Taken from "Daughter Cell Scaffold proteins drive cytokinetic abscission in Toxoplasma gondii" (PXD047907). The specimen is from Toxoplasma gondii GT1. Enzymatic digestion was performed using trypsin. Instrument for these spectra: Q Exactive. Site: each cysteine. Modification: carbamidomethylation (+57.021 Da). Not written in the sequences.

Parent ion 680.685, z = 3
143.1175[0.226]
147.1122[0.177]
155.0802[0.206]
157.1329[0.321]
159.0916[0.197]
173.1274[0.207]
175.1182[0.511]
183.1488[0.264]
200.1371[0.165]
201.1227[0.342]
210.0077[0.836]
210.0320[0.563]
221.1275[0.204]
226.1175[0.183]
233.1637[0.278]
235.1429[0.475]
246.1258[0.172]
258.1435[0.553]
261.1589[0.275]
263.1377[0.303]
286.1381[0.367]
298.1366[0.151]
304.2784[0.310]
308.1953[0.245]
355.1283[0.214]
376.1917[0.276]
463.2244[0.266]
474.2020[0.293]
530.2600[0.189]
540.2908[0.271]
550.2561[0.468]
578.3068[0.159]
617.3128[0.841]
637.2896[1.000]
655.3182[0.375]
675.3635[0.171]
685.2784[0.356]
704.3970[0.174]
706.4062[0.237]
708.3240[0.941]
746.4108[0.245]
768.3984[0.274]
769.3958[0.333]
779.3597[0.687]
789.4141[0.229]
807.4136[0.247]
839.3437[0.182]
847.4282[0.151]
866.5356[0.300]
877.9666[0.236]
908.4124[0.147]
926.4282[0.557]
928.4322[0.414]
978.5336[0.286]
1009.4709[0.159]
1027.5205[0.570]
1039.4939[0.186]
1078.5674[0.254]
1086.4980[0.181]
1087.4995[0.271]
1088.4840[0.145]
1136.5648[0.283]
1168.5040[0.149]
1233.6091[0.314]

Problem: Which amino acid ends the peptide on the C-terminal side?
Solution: Arginine [R].

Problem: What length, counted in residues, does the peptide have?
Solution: It has 21 residues.

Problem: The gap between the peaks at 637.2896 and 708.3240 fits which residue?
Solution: Here the gap is 71.0344, a match for alanine (A) with its residue mass of 71.0371.

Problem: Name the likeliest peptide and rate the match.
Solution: YVSSLGSLPPLFAASSSGGSR
ID confidence: near certain

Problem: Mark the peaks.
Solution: y1 175.12 | y4 376.19 | y5 463.22 | y6 550.26 | y7 637.29 | y8 708.32 | y9 779.36 | y10 926.43 | y12 1136.56 | y13 1233.61 | y13²⁺ 617.31 | b2 263.14 | b8 807.41 | y10-H2O 908.41 | b8-H2O 789.41 | a2 235.14 | internal SLG 258.14 | internal LPP 308.20

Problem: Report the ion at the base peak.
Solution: m/z 637.2896 represents y7, namely the last 7 residues (SSSGGSR), charge 1+.

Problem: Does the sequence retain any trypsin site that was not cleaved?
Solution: It has none.

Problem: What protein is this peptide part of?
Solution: Ubiquitin carboxyl-terminal hydrolase family 2 protein (TGGT1_289330, S7UQR8), residues 1287 to 1307.

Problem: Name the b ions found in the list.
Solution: b2 and b8.